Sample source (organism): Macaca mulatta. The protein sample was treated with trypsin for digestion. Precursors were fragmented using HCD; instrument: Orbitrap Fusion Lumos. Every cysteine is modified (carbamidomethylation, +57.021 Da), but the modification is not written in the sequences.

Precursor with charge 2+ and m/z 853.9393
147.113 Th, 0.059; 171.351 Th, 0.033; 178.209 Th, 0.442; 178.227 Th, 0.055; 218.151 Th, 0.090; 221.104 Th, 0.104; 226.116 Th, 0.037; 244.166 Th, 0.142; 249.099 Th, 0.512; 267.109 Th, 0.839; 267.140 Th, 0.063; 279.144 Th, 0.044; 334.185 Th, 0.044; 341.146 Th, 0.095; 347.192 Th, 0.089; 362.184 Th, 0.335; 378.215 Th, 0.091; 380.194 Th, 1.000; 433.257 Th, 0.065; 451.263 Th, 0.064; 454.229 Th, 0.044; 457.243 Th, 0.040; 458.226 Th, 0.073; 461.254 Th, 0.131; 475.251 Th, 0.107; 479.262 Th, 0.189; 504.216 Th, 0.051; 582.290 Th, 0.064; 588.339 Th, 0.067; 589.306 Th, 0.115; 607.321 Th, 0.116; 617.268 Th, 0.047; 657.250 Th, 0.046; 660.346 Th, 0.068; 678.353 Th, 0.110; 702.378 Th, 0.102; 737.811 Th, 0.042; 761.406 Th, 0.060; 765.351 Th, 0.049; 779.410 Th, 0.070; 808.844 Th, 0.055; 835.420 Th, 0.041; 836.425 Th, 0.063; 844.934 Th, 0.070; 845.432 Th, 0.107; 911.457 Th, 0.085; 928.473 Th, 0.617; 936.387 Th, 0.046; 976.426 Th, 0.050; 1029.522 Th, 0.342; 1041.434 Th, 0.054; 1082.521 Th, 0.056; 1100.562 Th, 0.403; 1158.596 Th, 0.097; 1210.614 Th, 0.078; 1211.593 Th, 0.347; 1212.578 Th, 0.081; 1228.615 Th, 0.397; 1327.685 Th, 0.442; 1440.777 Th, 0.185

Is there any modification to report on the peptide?
None.

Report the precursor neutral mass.
Taking the proton mass 1.00728 off the m/z and then multiplying by 2 gives 1705.864 Da.

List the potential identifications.
EHLVQATPENLQEAK
How sure: 99%

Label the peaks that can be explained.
{"147.113": "y1", "218.151": "y2", "347.192": "y3", "475.251": "y4", "588.339": "y5", "702.378": "y6", "928.473": "y8", "1029.522": "y9", "1100.562": "y10", "1228.615": "y11", "1327.685": "y12", "1440.777": "y13", "267.109": "b2", "380.194": "b3", "479.262": "b4", "607.321": "b5", "678.353": "b6", "779.410": "b7", "457.243": "y4-H2O", "458.226": "y4-NH3", "911.457": "y8-NH3", "1210.614": "y11-H2O", "1211.593": "y11-NH3", "249.099": "b2-H2O", "362.184": "b3-H2O", "461.254": "b4-H2O", "589.306": "b5-H2O", "660.346": "b6-H2O", "844.934": "precursor-H2O^2", "845.432": "precursor-NH3^2", "341.146": "int. PEN", "454.229": "int. PENL", "582.290": "int. PENLQ"}

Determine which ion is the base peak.
The peak at m/z 380.194 belongs to b3, i.e. the first 3 residues (EHL), charge 1+.

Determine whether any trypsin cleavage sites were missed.
The peptide contains none.